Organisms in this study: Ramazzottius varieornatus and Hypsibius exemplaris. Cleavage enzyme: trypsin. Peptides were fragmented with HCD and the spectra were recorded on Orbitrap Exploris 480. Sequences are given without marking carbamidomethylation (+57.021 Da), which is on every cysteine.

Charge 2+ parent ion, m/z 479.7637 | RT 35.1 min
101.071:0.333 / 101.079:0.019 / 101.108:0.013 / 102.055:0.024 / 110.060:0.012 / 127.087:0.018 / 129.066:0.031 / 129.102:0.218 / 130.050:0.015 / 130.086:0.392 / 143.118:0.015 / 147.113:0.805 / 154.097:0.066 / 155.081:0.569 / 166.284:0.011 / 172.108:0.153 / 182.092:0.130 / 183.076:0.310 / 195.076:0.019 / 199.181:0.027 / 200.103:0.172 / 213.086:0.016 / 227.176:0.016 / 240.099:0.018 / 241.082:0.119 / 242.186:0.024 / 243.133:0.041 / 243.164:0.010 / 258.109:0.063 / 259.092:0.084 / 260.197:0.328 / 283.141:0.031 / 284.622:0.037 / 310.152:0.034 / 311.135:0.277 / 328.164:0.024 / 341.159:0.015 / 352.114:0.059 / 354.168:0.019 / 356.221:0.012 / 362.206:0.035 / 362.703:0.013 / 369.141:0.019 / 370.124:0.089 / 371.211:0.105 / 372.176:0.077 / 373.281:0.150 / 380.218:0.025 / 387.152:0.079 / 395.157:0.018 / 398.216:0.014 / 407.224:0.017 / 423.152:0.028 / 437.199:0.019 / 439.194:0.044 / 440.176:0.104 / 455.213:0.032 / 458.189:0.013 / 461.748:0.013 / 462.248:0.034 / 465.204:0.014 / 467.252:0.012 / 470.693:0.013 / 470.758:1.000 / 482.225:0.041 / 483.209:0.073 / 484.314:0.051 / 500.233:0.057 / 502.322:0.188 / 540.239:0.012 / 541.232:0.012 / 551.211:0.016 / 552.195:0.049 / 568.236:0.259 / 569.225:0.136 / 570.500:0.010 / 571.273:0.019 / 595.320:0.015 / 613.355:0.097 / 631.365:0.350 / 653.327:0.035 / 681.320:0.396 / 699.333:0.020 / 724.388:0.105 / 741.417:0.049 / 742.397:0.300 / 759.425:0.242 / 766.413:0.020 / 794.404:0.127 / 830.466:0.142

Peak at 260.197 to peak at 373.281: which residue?
Taking the difference yields 113.084, in agreement with leucine or isoleucine (L/I), residue mass 113.084.

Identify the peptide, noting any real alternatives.
QAQEELIK
Assignment confidence: 99%
Alternative assignments: none

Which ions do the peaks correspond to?
147.113 is y1; 260.197 is y2; 373.281 is y3; 502.322 is y4; 631.365 is y5; 759.425 is y6; 380.218 is y6 2+; 830.466 is y7; 200.103 is b2; 328.164 is b3; 699.333 is b6; 129.102 is y1-H2O; 130.086 is y1-NH3; 242.186 is y2-H2O; 484.314 is y4-H2O; 613.355 is y5-H2O; 741.417 is y6-H2O; 742.397 is y6-NH3; 371.211 is y6-H2O 2+; 407.224 is y7-NH3 2+; 182.092 is b2-H2O; 183.076 is b2-NH3; 310.152 is b3-H2O; 311.135 is b3-NH3; 439.194 is b4-H2O; 440.176 is b4-NH3; 568.236 is b5-H2O; 569.225 is b5-NH3; 681.320 is b6-H2O; 794.404 is b7-H2O; 101.071 is a1; 172.108 is a2; 470.758 is precursor-H2O 2+; 199.181 is LI-CO internal; 227.176 is LI internal; 240.099 is QE-H2O internal; 241.082 is EE-H2O internal; 243.133 is EL internal; 258.109 is QE internal; 259.092 is EE internal; 354.168 is EEL-H2O internal; 356.221 is ELI internal; 369.141 is QEE-H2O internal; 372.176 is EEL internal; 387.152 is QEE internal; 458.189 is AQEE internal; 500.233 is QEEL internal; 101.108 is imm K; 102.055 is imm E

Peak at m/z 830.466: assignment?
m/z 830.466 is labelled y7, which refers to the last 7 residues (AQEELIK), charge 1+.